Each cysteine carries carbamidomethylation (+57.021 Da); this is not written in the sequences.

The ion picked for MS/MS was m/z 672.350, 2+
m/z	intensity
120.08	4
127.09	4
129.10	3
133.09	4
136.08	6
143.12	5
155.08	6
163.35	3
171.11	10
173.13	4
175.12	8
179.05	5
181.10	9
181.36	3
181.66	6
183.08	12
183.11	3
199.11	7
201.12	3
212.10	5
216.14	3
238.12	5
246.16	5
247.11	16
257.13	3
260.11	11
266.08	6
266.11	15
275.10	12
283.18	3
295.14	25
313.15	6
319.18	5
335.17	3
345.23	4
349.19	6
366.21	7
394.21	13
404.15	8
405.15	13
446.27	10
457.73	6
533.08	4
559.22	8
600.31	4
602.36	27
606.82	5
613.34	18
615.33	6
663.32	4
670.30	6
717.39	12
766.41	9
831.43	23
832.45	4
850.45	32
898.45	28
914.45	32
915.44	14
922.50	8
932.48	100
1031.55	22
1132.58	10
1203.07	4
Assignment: GGPTVTNDGVTVAR (confidence 0.99)
Chemical formula: C55H94N18O21
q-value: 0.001
Stretches of unproven order: G9-V10
Interpreted peaks: int GP-28 127.09, int VA-28 143.12, int GP 155.08, int VA 171.11, int TV-28 173.13, y1 175.12, int PT-18 181.10, int TV-18 183.11, int PT 199.11, int TV 201.12, b3 212.10, y2 246.16, b4-18 295.14, b4 313.15, y3 345.23, b5-18 394.21, y4 446.27, y6 602.36, y12-17^2 606.82, y12^2 615.33, y7 717.39, y8 831.43, y9-17 915.44, y9 932.48, y10 1031.55, y11 1132.58

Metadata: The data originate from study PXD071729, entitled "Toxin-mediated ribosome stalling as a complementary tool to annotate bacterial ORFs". The biological source of the sample is Mycobacterium tuberculosis H37Rv. The peptides come from proteins digested with trypsin. Source instrument: Orbitrap Eclipse.